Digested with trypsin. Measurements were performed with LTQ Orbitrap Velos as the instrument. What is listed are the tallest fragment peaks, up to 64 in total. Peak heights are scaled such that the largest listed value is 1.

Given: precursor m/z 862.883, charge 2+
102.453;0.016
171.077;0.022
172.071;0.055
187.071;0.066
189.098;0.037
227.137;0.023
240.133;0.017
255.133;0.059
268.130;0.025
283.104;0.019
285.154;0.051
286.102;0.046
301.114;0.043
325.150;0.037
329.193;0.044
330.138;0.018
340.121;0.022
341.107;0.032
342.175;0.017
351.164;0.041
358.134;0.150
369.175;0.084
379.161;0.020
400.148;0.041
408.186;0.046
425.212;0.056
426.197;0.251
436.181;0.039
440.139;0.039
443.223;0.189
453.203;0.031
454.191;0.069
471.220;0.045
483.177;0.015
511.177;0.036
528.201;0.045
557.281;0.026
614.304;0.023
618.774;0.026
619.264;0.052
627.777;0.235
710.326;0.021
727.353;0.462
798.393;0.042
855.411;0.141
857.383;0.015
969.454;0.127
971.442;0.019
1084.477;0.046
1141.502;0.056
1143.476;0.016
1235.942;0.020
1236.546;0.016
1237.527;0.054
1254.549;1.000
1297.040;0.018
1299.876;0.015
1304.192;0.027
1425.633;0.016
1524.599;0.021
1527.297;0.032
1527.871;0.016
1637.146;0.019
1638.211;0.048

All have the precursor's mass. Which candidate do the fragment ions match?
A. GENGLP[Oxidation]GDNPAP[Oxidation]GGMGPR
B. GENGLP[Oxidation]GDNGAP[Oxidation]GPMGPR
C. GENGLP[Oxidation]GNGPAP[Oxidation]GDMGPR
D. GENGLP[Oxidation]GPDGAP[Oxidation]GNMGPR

Option B: GENGLP[Oxidation]GDNGAP[Oxidation]GPMGPR. Count of matched b and y ions: 11 for A, 15 for B, 9 for C and 9 for D.

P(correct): 90%
Matched peaks:
y3+ 329.193
y5+ 557.281
y6+ 614.304
y7+ 727.353
y8+ 798.393
y9+ 855.411
y10+ 969.454
y11+ 1084.477
y12+ 1141.502
y13+ 1254.549
y13++ 627.777
b2+ 187.071
b3+ 301.114
b4+ 358.134
b5+ 471.220
y7-NH3+ 710.326
y13-H2O+ 1236.546
y13-NH3+ 1237.527
y13-H2O++ 618.774
y13-NH3++ 619.264
b3-H2O+ 283.104
b4-H2O+ 340.121
b4-NH3+ 341.107
b5-H2O+ 453.203
b5-NH3+ 454.191
a4+ 330.138
a5+ 443.223
P[Oxidation]G internal 171.077
NG internal 172.071
LP[Oxidation] internal 227.137
P[Oxidation]GP internal 268.130
NGL internal 285.154
P[Oxidation]GD internal 286.102
P[Oxidation]GDN internal 400.148
P[Oxidation]GDNGA internal 528.201